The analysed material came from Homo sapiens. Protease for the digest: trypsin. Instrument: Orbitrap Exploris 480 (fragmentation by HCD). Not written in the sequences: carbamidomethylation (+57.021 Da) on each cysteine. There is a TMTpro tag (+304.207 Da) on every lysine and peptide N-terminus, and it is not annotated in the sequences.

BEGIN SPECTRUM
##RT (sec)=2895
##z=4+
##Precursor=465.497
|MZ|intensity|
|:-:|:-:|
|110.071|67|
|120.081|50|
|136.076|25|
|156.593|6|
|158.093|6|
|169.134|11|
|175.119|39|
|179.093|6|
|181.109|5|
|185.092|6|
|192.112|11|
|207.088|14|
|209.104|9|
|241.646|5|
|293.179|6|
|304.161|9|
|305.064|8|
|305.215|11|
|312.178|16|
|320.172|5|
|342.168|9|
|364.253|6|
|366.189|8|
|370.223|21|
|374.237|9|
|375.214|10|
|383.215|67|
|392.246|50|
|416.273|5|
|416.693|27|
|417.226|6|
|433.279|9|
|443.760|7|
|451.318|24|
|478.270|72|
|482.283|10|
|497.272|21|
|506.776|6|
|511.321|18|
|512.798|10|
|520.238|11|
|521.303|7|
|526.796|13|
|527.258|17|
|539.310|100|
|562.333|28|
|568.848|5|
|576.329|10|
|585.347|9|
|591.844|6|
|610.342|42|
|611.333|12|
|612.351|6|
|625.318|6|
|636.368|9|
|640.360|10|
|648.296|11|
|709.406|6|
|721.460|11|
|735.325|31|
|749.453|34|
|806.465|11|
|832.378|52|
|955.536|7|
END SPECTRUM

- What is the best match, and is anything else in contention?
  * SFPLHS[Phospho]PVAGVAHR: firm

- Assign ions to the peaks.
  110.071 Imm-H, 120.081 Imm-F, 156.593 y2(2+), 158.093 y1-NH3, 175.119 y1, 181.109 internal AH-CO, 192.112 y3(2+), 209.104 internal AH, 241.646 y4(2+), 305.064 internal HS[Phospho], 305.215 whole tag, 312.178 y2, 364.253 a1, 366.189 y3-NH3, 383.215 y3, 392.246 b1, 443.760 b5(2+), 478.270 b6-H3PO4(2+), 482.283 y4, 506.776 y10-H3PO4(2+), 511.321 a2, 521.303 b2-H2O, 526.796 b7-H3PO4(2+), 527.258 b6(2+), 539.310 b2, 576.329 b8-H3PO4(2+), 610.342 y6, 625.318 b8(2+), 636.368 b3, 640.360 b10-H3PO4(2+), 709.406 y7, 721.460 a4, 749.453 b4, 806.465 y8, 955.536 b6-H3PO4

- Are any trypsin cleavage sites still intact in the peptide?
  None.

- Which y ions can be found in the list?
  y1, y2, y3, y4, y6, y7 and y8.

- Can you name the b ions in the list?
  b1, b2, b3, b4, b5, b6 and b8.